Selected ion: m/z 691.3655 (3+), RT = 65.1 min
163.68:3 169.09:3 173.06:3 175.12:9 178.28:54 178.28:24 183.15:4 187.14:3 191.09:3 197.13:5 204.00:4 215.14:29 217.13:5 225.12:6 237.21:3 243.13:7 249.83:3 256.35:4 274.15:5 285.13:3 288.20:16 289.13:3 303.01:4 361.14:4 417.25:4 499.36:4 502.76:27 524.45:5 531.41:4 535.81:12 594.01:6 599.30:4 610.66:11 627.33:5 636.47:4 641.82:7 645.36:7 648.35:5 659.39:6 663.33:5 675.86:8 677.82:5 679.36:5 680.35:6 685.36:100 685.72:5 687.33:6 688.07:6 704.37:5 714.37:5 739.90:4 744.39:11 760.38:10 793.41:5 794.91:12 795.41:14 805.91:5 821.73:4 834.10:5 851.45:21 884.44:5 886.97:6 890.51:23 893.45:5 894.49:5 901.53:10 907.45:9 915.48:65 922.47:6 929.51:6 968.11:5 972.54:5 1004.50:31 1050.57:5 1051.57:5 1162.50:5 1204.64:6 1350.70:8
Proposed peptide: ELGALTHFAKPFDIDEIR
Confidence: secure, 99%
Modified residues: none
Elemental formula: C95H146N24O28
Monoisotopic mass: 2071.0738 Da
Precursor error: +0.4 ppm
Matched intensity: 57%
Bond coverage: 14 of 17
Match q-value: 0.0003
Protein match: Sporulation initiation phosphotransferase F (spo0F, P06628)
Protein positions: 95-112
Protein's organism: Bacillus subtilis
Precursor neutral mass: 2071.075 Da
Fragment matches: 175.12 y1; 288.20 y2; 417.25 y3; 645.36 y5; 760.38 y6; 907.45 y7; 1004.50 y8; 502.76 y8²⁺; 1350.70 y11; 675.86 y11²⁺; 744.39 y12²⁺; 794.91 y13²⁺; 851.45 y14²⁺; 886.97 y15²⁺; 915.48 y16²⁺; 610.66 y16³⁺; 648.35 y17³⁺; 243.13 b2; 714.37 b13²⁺; 225.12 b2-H2O; 704.37 b7-H2O; 922.47 b9-H2O; 1050.57 b10-H2O; 215.14 a2; 685.36 precursor-H2O³⁺; 285.13 int HF; 795.41 y13²⁺ M+1; 1051.57 b10-H2O M+1

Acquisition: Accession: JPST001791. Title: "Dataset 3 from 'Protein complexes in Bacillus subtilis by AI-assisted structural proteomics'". The sample was taken from Bacillus subtilis subsp. subtilis str. 168. Experimental condition: strain: 168; material: cells, soluble proteome; treatment: in-cell crosslinking with DSSO; extract: crosslinked peptides enriched by cation exchange and size exclusion chromatography. Peptides were produced with trypsin as the protease. Mass spectrometer used: Orbitrap Fusion Lumos.